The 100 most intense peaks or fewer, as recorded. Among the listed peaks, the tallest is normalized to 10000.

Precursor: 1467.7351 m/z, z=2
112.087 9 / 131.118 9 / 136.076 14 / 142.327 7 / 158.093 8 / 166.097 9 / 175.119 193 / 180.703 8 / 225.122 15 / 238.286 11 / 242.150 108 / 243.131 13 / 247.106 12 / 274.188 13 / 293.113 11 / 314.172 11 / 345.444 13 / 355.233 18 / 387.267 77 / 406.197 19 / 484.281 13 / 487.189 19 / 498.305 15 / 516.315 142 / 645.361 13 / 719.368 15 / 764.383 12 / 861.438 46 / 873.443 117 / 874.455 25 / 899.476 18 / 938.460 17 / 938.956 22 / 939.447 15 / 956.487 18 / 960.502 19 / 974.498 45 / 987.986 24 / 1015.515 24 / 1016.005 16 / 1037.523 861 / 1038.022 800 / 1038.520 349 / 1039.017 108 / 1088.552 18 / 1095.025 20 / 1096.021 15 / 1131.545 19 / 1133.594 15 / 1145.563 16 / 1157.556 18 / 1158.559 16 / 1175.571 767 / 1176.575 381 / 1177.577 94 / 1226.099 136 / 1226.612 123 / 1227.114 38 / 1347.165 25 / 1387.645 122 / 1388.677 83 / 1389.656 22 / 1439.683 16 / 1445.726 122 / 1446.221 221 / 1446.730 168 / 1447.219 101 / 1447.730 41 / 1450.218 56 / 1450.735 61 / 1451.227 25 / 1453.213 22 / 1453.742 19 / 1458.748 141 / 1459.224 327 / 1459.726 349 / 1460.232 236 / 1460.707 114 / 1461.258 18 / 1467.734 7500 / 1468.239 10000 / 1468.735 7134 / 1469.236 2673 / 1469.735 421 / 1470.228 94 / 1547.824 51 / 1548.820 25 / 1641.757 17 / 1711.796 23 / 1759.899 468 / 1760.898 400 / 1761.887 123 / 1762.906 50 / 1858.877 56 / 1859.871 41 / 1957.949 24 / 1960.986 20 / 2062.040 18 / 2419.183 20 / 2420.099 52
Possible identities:
1. LQLEYVDVVFANRPDSNTPMEEIVR - 99%
PTMs: none; Precursor error: -1.2 ppm; Protein match: Voltage-gated potassium channel subunit beta-1 (KCNAB1, Q14722); Protein positions: 199-223
Peaks accounted for: 1468.239 (parent^2 13C), 1467.734 (parent^2), 1468.735 (parent^2 13C2), 1469.236 (parent^2 13C3), 1037.523 (y18^2), 1038.022 (y18^2 13C), 1175.571 (y10), 1759.899 (b15), 1760.898 (b15 13C), 1176.575 (y10 13C), 1459.726 (parent-NH3^2 13C), 1038.520 (y18^2 13C2), 1459.224 (parent-NH3^2), 1460.232 (parent-NH3^2 13C2), 175.119 (y1), 516.315 (y4), 1458.748 (parent-H2O^2), 1226.099 (y21^2), 1761.887 (b15 13C2), 1387.645 (y12), 873.443 (y7), 242.150 (b2), 1039.017 (y18^2 13C3), 1177.577 (y10 13C2), 387.267 (y3), 1858.877 (y16-NH3), 1547.824 (b13), 861.438 (b7), 974.498 (y8), 1859.871 (y16-NH3 13C), 1548.820 (b13 13C), 1347.165 (y23^2), 1957.949 (y17-NH3), 987.986 (y17^2), 1711.796 (y15-NH3), 938.956 (y16^2 13C), 2419.183 (b21), 1095.025 (y19^2), 1960.986 (b17), 960.502 (b8), 406.197 (int. LEY), 487.189 (int. PMEE), 355.233 (b3), 1088.552 (y9), 1157.556 (y10-H2O), 956.487 (y8-H2O), 2062.040 (b18), 938.460 (y16^2), 1145.563 (b20^2), 1158.559 (y10-H2O 13C), 225.122 (b2-NH3), 498.305 (y4-H2O), 136.076 (imm. Y), 274.188 (y2), 645.361 (y5), 484.281 (b4), 314.172 (int. VDV), 293.113 (int. EY), 112.087 (imm. R-NH3), 158.093 (y1-NH3)

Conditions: The sample originates from Homo sapiens. Proteolysis was carried out with trypsin. The spectra were recorded with HCD fragmentation.